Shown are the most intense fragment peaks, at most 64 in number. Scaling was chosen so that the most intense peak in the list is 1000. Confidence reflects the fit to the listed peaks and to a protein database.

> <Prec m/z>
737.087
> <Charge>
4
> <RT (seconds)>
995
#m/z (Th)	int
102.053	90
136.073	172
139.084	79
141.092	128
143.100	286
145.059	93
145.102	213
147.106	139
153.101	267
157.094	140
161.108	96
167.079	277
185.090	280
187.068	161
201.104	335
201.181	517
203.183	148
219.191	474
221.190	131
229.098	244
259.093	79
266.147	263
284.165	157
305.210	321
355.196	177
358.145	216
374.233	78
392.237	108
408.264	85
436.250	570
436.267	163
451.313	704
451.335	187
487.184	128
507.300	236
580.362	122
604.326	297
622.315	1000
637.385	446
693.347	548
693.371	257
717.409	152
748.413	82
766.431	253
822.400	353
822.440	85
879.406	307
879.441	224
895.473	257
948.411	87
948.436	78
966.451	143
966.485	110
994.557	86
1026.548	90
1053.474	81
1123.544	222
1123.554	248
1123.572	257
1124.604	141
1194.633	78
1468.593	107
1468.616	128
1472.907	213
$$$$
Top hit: (+304.21)-MADAEGSSN(+0.98)GGGEPSVAPMEEGEK(+304.21) (0.85)
Modified residues: an iTRAQ 8-plex tag on the N-terminus, deamidation on N9 and an iTRAQ 8-plex tag on K24; Molecular formula: C106[13C]14H193N31[15N]2O48S2; Calculated monoisotopic mass: 2944.3528 Da; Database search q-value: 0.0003; Precursor neutral mass: 2944.319 Da
Ions assigned: [(451.313, "y1"), (580.362, "y2"), (637.385, "y3"), (766.431, "y4"), (895.473, "y5"), (1123.554, "y7"), (436.250, "b1"), (507.300, "b2"), (622.315, "b3"), (693.347, "b4"), (822.400, "b5"), (879.406, "b6"), (966.451, "b7"), (1053.474, "b8"), (1468.616, "b13"), (748.413, "y4-H2O"), (948.436, "b7-H2O"), (408.264, "a1"), (355.196, "int PSVA"), (358.145, "int PME"), (487.184, "int PMEE")]

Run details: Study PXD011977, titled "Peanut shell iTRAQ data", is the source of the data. Species of origin: Arachis hypogaea. Conditions of this sample: run type: fraction series; material: shell; extract: high-pH reversed-phase peptide fraction; itraq channels: mixed treatment conditions. The digesting enzyme was trypsin. The instrument in this experiment was TripleTOF 5600.